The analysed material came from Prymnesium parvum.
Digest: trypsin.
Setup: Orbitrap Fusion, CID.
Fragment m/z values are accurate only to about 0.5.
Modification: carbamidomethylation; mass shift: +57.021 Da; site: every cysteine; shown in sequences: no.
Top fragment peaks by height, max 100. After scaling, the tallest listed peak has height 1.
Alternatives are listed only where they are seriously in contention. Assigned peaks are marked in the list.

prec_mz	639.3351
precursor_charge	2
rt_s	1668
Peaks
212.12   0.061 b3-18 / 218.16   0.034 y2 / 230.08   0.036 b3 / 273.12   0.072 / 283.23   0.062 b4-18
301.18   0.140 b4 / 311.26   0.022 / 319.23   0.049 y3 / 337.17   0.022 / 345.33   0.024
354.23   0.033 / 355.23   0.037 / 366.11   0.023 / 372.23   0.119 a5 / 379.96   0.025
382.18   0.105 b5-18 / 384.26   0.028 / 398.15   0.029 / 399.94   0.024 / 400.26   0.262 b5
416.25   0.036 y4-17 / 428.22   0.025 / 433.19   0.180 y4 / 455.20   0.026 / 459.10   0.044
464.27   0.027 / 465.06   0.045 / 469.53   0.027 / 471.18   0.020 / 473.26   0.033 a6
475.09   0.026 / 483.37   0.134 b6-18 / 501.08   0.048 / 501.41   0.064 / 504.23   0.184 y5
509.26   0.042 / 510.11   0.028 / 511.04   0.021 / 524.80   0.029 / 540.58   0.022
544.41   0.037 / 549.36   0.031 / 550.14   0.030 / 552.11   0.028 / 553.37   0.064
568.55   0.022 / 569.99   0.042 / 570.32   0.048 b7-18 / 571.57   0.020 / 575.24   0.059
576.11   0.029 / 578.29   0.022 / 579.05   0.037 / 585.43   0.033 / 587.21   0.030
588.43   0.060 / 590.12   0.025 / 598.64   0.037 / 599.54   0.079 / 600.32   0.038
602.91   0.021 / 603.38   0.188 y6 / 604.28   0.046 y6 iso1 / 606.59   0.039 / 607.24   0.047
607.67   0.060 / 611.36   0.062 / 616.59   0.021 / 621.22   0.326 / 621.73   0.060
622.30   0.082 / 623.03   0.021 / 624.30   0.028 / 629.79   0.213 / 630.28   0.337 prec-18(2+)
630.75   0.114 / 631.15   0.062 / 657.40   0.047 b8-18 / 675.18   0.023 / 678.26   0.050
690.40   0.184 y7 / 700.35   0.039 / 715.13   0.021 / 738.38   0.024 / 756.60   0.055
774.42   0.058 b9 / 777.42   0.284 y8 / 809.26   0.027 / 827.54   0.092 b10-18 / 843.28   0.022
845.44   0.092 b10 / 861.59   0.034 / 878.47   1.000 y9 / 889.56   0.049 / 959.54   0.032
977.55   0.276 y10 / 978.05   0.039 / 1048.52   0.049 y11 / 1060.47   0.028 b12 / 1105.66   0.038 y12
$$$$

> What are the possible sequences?
ATGAVTSSVANTAK - 99%